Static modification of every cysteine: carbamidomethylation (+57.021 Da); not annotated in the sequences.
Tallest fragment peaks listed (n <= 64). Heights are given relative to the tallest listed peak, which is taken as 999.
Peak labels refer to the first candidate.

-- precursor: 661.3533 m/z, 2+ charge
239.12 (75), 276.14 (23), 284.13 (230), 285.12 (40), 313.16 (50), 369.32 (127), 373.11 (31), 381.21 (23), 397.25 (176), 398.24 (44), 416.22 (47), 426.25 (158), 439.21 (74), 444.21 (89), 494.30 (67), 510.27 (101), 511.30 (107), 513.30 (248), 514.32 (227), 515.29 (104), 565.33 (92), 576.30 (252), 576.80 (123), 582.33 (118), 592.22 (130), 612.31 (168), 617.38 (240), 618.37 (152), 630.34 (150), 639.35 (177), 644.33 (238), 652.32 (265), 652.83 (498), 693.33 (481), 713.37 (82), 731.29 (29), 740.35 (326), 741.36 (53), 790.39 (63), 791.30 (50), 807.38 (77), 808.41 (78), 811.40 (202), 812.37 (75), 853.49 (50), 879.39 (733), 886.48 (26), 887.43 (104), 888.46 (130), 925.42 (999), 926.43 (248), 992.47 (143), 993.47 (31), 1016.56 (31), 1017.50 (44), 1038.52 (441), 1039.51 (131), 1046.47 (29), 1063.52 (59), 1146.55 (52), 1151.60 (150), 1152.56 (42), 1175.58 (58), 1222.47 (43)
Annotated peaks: 276.14 y2, 284.13 b3, 369.32 a4, 397.25 b4, 398.24 b4 iso1, 439.21 y3, 494.30 b5-NH3, 510.27 y4, 511.30 b5, 565.33 b6-NH3, 576.30 y10²⁺, 582.33 b6, 612.31 y11²⁺, 639.35 y5, 652.83 precursor-H2O²⁺, 740.35 y6, 741.36 y6 iso1, 811.40 y7, 925.42 y8, 926.43 y8 iso1, 1038.52 y9, 1039.51 y9 iso1, 1046.47 b10, 1151.60 y10, 1152.56 y10 iso1, 1175.58 b11
Leading candidate: VALINATEAYEK
Estimated probability: 0.99
Also possible: none
Modified residues: none; Formula: C59H96N14O20; Calculated mass: 1320.6925 Da; Observed mass: 1320.692 Da

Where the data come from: Organism of origin: Acidithiobacillus caldus. Part of a biomining project studying planktonic and mineral-attached (biofilm) cells of acidophilic bacteria during chalcopyrite bioleaching, alone or in combinations and inoculation orders. This dataset holds proteomes of planktonic Acidithiobacillus caldus cells. Sample conditions: material: planktonic cells. Digestion was done with trypsin. Instrument for these spectra: LTQ Orbitrap Elite. Fragment tolerance: 0.5 m/z.